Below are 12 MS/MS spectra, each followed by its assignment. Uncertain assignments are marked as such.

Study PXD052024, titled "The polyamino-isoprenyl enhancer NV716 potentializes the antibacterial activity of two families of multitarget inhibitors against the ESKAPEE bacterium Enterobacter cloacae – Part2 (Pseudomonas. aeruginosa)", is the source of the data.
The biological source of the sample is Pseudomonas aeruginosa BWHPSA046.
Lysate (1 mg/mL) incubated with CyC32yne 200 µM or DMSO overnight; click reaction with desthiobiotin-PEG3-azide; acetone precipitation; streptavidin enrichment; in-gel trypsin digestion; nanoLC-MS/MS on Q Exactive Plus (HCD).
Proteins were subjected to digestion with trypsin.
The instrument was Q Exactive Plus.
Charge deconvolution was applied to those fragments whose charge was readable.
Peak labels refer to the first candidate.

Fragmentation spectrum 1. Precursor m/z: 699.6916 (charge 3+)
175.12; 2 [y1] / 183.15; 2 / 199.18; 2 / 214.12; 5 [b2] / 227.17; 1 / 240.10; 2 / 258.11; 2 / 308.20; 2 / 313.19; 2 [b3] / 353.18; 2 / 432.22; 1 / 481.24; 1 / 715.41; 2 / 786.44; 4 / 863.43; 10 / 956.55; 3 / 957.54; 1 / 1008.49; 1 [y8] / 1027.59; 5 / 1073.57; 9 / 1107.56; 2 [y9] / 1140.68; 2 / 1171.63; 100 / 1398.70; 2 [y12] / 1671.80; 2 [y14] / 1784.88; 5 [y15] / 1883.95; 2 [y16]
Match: VNVID[Carbamidomethyl]TPGHVDFTIEVER, less likely

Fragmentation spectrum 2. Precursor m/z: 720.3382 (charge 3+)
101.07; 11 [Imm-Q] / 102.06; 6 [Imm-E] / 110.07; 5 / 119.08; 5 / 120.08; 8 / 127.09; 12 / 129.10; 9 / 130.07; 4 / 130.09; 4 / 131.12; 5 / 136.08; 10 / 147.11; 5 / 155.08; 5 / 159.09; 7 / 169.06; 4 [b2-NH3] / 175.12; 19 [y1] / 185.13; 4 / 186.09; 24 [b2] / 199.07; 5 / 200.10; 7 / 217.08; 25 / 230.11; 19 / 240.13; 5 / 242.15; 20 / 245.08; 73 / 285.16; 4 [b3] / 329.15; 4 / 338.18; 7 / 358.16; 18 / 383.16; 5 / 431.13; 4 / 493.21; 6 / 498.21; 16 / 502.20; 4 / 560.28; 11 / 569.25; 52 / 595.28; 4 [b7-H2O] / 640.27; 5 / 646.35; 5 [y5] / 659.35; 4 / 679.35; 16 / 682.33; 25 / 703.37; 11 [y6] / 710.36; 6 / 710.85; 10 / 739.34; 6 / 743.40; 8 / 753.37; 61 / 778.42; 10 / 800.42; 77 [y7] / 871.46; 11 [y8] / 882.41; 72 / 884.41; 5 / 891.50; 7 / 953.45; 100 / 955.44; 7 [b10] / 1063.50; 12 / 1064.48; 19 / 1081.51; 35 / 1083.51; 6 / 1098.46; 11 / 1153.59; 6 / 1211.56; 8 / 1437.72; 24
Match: GQVGGDVNVEM[Oxidation]DAAPGVD[Carbamidomethyl]LSR, less likely

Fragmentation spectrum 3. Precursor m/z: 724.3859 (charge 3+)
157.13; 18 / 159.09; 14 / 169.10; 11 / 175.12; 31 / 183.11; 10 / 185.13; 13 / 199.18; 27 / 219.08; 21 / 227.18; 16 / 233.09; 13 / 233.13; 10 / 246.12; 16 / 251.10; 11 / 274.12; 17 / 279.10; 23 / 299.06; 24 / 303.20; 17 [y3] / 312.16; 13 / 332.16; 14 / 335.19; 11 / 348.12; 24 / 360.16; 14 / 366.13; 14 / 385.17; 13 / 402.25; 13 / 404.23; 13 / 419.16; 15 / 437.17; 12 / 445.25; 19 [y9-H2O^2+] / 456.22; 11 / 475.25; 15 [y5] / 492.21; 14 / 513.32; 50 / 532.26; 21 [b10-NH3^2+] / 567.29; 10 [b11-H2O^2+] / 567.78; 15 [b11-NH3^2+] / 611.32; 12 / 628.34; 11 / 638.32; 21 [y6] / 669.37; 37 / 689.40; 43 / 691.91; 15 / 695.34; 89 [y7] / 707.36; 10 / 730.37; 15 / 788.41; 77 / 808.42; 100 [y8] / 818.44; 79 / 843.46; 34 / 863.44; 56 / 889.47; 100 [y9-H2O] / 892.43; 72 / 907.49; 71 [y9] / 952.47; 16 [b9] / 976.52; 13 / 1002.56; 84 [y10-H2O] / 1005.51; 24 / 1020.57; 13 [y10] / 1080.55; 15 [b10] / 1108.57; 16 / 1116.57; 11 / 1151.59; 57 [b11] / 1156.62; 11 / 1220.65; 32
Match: GTDHLLSGK[Carbamyl]QALVIGYGDVGK, about even

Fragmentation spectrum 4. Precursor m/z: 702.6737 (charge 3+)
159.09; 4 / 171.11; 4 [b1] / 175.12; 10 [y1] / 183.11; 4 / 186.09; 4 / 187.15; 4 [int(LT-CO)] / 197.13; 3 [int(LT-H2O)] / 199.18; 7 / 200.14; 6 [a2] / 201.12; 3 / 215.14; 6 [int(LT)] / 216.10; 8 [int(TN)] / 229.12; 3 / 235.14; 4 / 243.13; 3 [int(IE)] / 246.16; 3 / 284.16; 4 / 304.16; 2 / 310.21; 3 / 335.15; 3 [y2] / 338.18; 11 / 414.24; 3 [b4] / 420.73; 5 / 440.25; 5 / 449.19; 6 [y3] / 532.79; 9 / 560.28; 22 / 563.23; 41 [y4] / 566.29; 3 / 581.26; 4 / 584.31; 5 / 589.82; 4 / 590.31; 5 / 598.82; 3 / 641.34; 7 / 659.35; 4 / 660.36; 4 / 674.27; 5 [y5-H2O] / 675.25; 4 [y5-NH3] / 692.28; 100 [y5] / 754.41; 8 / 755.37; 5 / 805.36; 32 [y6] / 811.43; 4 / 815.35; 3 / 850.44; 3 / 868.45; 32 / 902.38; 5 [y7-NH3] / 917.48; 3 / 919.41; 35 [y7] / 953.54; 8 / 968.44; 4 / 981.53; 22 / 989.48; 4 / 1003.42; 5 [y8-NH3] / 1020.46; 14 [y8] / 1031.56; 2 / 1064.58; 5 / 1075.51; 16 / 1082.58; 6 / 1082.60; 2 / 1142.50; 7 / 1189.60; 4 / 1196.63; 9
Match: [Carbamidomethyl]-IGVSMGSGIGGLTNIENNC[Carbamidomethyl]R, more likely than not

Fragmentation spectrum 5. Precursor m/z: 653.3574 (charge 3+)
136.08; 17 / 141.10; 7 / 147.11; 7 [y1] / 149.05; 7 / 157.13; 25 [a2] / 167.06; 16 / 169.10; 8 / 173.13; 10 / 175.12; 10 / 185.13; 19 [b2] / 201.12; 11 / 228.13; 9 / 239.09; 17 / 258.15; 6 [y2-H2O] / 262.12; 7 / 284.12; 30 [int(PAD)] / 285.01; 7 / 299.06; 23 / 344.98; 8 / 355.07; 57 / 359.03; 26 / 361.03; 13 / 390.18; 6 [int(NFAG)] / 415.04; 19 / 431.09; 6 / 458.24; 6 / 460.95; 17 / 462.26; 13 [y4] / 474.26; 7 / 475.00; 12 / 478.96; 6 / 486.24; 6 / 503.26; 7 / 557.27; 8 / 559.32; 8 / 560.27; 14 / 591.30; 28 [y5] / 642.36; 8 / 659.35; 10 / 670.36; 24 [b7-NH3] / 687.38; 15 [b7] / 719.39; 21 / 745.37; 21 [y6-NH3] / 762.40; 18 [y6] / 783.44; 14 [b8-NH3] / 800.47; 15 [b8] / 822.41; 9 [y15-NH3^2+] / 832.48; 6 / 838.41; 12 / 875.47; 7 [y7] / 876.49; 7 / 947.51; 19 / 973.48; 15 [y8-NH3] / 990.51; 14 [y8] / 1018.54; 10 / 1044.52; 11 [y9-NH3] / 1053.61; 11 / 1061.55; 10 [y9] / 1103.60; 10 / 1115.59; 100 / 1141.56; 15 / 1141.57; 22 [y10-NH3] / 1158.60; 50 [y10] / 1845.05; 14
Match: ALLNFAGLPADIK[Carbamyl]ESVEK, highly likely

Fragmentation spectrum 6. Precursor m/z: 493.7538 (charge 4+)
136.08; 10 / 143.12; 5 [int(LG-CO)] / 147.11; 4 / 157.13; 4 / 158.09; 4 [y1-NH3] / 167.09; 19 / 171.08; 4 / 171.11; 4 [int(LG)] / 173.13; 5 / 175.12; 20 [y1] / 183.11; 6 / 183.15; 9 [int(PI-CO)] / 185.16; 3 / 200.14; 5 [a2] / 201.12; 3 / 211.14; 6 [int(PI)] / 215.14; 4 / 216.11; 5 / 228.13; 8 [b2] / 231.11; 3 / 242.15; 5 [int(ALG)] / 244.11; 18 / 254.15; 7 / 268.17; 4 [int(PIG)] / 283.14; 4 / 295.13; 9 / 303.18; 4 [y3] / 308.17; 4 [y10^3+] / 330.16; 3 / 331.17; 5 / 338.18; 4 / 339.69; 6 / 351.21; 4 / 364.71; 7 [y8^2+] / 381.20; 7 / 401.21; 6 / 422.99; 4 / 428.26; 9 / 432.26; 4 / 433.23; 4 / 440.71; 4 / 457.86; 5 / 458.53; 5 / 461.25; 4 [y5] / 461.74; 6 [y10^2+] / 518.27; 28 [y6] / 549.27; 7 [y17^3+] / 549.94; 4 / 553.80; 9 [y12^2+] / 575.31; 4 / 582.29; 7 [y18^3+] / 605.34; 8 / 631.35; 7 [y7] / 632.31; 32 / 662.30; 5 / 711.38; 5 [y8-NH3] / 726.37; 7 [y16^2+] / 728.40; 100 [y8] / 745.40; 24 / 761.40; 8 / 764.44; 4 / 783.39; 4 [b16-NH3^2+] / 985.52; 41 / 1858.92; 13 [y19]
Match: LNVH[Carbamidomethyl]GGAC[Carbamidomethyl]ALGHPIGASGAR, about even; else [Carbamidomethyl]-LNVHGGAC[Carbamidomethyl]ALGHPIGASGAR, less likely; else LNVHGGAC[Carbamidomethyl]ALGH[Carbamidomethyl]PIGASGAR, less likely
The peaks do not settle the modification site.

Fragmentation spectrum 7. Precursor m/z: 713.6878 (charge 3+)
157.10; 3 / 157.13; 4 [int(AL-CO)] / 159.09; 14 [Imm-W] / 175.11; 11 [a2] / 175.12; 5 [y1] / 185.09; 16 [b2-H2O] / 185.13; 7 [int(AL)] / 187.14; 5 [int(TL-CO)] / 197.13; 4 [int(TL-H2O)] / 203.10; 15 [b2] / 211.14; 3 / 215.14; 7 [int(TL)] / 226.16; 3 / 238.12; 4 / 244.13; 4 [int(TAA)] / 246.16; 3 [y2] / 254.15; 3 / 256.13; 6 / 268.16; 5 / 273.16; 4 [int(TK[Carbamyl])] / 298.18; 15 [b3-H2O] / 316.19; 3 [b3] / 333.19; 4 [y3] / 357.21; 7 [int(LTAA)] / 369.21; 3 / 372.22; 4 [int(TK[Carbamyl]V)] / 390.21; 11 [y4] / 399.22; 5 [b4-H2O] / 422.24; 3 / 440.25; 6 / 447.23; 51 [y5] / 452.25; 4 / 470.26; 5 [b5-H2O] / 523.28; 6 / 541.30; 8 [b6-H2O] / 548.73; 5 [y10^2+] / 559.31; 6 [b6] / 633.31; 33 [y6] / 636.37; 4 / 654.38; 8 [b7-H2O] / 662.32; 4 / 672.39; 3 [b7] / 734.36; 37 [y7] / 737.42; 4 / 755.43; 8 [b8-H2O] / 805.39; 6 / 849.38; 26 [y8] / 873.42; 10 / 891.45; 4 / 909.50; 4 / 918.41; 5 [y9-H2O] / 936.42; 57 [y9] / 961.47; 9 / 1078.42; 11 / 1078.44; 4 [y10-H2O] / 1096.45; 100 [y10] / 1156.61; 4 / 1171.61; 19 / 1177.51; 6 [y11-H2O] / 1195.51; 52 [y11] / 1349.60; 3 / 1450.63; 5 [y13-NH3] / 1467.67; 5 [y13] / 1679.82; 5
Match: TTLTAALTK[Carbamyl]VC[Carbamidomethyl]SDTWGGSAR, highly likely

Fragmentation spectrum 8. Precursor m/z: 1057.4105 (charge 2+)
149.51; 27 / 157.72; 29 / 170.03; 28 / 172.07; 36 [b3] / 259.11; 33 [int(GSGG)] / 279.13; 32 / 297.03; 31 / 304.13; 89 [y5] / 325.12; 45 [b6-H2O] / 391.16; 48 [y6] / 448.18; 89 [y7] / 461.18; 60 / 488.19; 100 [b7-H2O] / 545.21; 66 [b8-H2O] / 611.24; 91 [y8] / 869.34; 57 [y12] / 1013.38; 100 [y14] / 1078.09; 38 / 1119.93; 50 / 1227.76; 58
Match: GGGGGGYGSGGSSYGSGGGSYGSGGGGG, highly likely

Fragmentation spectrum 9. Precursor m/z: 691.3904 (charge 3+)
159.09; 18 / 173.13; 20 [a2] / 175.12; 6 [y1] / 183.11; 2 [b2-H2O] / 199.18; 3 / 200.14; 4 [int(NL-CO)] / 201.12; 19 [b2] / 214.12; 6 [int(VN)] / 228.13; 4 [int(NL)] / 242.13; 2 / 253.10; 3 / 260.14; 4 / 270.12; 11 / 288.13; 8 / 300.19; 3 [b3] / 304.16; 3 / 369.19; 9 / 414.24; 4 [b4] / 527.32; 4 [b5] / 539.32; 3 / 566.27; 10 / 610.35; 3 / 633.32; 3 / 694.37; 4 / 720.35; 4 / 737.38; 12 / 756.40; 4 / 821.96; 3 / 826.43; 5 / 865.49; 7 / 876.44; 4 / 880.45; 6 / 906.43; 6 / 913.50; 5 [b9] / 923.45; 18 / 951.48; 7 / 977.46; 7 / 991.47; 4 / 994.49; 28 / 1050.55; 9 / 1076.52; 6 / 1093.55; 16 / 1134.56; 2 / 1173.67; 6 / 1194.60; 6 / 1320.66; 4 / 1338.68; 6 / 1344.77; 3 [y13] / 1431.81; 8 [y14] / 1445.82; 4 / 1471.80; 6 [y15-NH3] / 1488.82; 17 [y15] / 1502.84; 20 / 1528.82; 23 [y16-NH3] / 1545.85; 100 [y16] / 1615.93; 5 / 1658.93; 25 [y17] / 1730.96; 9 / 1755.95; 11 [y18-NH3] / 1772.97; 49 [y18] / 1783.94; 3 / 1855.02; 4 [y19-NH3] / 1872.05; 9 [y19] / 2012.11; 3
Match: SLVNLGGSK[Carbamidomethyl]SISISVARGGGR, less likely

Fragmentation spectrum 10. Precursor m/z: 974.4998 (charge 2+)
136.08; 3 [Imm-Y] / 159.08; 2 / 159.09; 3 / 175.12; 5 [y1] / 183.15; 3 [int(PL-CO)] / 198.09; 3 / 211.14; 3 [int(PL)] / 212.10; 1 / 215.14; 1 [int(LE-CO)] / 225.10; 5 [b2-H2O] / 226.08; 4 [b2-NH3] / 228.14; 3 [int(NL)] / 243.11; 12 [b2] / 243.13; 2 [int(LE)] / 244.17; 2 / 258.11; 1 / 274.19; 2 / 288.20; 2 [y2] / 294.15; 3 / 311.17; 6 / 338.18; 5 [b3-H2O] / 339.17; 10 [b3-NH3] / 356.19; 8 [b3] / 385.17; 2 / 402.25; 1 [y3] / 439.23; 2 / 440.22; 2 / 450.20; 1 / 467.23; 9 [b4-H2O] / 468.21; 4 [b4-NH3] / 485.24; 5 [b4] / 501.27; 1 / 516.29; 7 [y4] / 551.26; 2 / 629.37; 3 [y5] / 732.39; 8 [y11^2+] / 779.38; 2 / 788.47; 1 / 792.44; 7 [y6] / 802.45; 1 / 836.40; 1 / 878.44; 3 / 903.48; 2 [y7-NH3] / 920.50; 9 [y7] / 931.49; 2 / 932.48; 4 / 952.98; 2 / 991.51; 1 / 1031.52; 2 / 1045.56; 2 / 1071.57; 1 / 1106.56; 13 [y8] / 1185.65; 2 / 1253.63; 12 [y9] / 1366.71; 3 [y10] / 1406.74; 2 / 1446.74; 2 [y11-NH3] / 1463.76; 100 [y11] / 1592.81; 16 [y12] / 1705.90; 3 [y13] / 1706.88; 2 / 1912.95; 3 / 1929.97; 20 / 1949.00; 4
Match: QNLEPLFE[Carbamidomethyl]QYINNLR, highly likely

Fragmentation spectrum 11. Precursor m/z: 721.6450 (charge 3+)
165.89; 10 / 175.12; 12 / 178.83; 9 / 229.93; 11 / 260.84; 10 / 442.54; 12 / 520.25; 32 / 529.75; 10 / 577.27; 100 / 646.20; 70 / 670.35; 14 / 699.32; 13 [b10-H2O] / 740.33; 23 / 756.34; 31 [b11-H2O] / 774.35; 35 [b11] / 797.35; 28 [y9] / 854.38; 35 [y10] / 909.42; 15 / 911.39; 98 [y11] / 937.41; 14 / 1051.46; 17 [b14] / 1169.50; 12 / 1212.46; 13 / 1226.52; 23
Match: GGSGGGGSISGGGYGSGGGSGGRYGSGG, about even

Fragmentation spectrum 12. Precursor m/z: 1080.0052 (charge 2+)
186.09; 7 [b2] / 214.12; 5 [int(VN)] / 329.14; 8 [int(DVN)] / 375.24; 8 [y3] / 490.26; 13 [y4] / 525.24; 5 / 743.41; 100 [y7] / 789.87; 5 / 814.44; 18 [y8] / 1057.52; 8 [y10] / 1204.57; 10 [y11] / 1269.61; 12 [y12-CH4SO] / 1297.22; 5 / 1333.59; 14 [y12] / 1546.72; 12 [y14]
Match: GQVGGDVNVEM[Oxidation]D[Carbamidomethyl]AAPGVDLSR, less likely